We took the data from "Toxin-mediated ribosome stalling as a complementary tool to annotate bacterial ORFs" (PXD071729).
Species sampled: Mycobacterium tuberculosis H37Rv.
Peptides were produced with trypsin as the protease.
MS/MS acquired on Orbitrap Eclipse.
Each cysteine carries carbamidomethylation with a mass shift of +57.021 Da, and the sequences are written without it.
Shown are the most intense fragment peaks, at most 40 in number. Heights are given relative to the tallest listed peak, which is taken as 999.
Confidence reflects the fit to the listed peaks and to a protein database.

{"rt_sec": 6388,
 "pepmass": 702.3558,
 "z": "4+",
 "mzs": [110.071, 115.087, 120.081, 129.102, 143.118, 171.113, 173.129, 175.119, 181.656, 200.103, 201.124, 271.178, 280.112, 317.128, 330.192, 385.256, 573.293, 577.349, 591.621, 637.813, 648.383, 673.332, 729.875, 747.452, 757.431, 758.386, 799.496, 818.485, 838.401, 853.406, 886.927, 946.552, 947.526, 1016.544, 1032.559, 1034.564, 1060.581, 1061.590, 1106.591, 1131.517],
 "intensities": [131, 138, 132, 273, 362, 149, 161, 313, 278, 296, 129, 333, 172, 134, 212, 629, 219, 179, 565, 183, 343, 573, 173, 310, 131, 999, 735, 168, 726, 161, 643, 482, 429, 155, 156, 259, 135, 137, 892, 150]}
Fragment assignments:
* 175.119 = y1
* 385.256 = y3
* 757.431 = y6
* 573.293 = y9^2+
* 637.813 = y10^2+
* 673.332 = y11^2+
* 729.875 = y12^2+
* 758.386 = y13^2+
* 838.401 = y14^2+
* 886.927 = y15^2+
* 591.621 = y15^3+
* 171.113 = b2
* 577.349 = b6
* 648.383 = b7
* 747.452 = b8
* 818.485 = b9
* 947.526 = b10
* 1034.564 = b11
* 1016.544 = b11-H2O
* 143.118 = a2
* 110.071 = H immonium
Putative IDs: {"AVGVLHAVAESPCGLAELCDRTDLPR": "99%"}
Mods: only the fixed ones; Precursor error: +1.4 ppm; Source protein: Probable transcriptional regulatory protein (Rv2989, O53238); Location: 13-38; Species: Mycobacterium tuberculosis; Order not fixed by the main ion series: A1-V2, G3-H6, L18-D20, R21-D23, L24-P25